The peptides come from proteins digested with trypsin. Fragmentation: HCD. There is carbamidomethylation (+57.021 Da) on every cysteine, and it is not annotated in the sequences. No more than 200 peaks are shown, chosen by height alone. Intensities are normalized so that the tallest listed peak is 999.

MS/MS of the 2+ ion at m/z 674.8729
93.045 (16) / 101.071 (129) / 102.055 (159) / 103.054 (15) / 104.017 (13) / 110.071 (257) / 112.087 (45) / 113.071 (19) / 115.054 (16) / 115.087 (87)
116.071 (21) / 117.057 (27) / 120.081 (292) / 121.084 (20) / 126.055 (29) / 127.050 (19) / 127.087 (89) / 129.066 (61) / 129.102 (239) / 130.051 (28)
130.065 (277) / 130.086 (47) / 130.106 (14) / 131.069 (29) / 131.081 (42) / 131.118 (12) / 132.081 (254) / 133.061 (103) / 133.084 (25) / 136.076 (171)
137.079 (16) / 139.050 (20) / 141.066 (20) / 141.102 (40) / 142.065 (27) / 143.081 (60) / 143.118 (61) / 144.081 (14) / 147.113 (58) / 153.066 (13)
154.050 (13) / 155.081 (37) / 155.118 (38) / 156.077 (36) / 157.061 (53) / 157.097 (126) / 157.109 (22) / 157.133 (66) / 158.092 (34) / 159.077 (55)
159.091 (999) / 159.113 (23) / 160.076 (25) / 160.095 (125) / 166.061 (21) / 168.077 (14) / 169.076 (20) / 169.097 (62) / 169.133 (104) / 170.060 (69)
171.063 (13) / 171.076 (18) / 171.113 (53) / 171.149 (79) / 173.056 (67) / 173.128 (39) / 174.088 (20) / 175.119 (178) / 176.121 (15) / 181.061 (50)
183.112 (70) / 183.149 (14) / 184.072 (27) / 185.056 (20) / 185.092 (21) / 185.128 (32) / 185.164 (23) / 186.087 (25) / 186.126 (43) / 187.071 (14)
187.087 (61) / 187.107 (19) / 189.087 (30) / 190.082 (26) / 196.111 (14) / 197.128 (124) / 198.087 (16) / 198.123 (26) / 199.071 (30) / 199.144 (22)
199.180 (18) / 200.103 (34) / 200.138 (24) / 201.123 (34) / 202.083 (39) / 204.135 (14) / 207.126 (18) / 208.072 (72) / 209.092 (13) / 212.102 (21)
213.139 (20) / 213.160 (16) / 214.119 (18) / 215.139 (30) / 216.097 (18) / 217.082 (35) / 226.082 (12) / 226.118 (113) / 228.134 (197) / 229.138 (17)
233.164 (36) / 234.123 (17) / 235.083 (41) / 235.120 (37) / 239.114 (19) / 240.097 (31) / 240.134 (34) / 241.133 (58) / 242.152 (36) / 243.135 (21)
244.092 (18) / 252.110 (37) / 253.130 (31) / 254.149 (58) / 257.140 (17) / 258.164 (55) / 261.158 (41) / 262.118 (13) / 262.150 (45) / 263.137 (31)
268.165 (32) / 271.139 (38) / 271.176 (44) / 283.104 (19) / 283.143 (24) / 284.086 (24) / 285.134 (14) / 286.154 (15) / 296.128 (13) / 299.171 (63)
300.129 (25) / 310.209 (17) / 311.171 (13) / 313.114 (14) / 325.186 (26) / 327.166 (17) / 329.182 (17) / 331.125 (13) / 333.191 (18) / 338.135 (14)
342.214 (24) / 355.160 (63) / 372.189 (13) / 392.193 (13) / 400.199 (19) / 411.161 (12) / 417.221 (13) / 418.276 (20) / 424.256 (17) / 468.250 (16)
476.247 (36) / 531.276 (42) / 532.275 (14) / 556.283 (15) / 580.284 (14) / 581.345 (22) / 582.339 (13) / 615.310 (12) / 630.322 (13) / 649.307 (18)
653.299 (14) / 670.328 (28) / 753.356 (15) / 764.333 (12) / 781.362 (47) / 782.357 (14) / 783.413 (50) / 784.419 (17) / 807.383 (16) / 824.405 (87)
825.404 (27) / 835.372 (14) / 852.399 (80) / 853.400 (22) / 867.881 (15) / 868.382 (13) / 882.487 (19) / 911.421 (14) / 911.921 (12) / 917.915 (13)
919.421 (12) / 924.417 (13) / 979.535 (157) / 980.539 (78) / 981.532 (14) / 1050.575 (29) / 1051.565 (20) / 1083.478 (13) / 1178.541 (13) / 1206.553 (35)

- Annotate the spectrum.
  175.119 y1 +R
556.283 y4 +FYA
670.328 y5 +N
783.413 y6 +I
882.487 y7 +V
979.535 y8 +P
1050.575 y9 +A
157.097 b2 +GV
228.134 b3 +A
299.171 b4 +A
157.109 y1-H2O
158.092 y1-NH3
392.193 y3-NH3
653.299 y5-NH3
129.102 a2
200.138 a3
271.176 a4
214.119 internal AAA
240.134 internal AAP
268.165 internal APV
311.171 internal AAAP
424.256 internal PVIN
112.087 immonium R-NH3
120.081 immonium F
136.076 immonium Y
121.084 immonium F iso1
137.079 immonium Y iso1
176.121 y1 iso1
229.138 b3 iso1
784.419 y6 iso1
980.539 y8 iso1

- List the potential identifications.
  GVAAAPVINFYAR
Estimated confidence: 0.99
Other contenders: none in contention

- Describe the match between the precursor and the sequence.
  The calculated m/z comes out at 674.8722, for an error of +1.0 ppm.

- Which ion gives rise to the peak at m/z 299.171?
  m/z 299.171 = b4; the first 4 residues (GVAA), charge 1+.

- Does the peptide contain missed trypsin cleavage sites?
  Count: 0.

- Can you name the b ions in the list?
  b2, b3 and b4.